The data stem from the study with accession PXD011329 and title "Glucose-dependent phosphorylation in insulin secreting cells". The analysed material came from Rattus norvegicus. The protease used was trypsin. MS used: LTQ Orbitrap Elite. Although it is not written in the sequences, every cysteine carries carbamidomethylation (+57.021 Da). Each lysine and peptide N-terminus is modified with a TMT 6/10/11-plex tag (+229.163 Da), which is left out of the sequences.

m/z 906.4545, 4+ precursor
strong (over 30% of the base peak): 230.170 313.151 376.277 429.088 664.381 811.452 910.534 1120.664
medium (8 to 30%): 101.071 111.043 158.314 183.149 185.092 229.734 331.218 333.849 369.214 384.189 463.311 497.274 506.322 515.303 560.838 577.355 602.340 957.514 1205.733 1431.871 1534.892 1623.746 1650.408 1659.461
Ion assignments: 376.277 y1 | 463.311 y2 | 577.355 y3 | 664.381 y4 | 811.452 y5 | 910.534 y6 | 1120.664 y8 | 560.838 y8²⁺ | 331.218 b1 | 515.303 b3 | 602.340 b4 | 185.092 internal-PS | 313.151 internal-PSQ | 369.214 internal-APSL | 384.189 internal-PSQA | 497.274 internal-PSLAQ | 101.071 Imm-Q | 230.170 whole tag
Proposed peptide: TPSSM[Oxidation]ENDSSNLDPSQAPSLAQPLVFSNSK
Chance of being right: 0.90
Monoisotopic mass: 3621.7874 Da | Mass error: +0.4 ppm | Intensity explained: 69% | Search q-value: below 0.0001 | Measured neutral mass: 3621.789 Da | Stretches of unproven order: P2-S3, M5-Q22, P23-L24